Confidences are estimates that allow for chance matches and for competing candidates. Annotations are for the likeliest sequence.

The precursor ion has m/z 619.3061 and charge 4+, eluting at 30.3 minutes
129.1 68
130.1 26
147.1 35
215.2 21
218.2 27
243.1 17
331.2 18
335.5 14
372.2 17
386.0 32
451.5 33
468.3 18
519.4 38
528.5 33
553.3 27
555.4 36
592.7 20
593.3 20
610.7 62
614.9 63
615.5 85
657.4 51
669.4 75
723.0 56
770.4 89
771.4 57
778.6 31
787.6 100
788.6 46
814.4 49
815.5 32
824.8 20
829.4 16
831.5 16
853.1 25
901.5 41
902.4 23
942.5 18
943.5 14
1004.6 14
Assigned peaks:
147.1,y(1) +K
218.2,y(2) +A
331.2,y(3) +L
468.3,y(4) +H
555.4,y(5) +S
669.4,y(6) +N
335.5,y(6) 2+
770.4,y(7) +T
901.5,y(8) +M
243.1,b(2) +EL
814.4,b(7)
942.5,b(8) +K
528.5,b(9) 2+ +I
657.4,b(11) 2+ +EE
723.0,b(12) 2+ +M
787.6,b(13) 2+ +E
853.1,b(14) 2+ +M
129.1,y(1)-H2O
553.3,b(5)-H2O
778.6,b(13)-H2O 2+
215.2,a(2)
592.7,y(15) 3+ or b(10) 2+
614.9,parent-H2O 4+
771.4,y(7) isotope
815.5,b(7) isotope
902.4,y(8) isotope
Interpretation: ELRTAQDKIEEMEMTNSHLAK, near certain
Calculated mass: 2473.1941 Da | Precursor mass error: +0.5 ppm | Bonds covered: 14 of 20 | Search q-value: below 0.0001 | Precursor neutral mass: 2473.195 Da

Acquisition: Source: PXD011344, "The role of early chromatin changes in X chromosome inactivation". Source species: Mus musculus. The sample: strain: TX1072 female embryonic stem cell line or derived clone; material: embryonic stem cell nuclear extract; extract: anti-FLAG immunoprecipitation, on-bead digest. Protease used: trypsin. The mass spectrometer used was Orbitrap Fusion, with HCD as the fragmentation method. Fragment masses are of low resolution, good to about 0.5 m/z.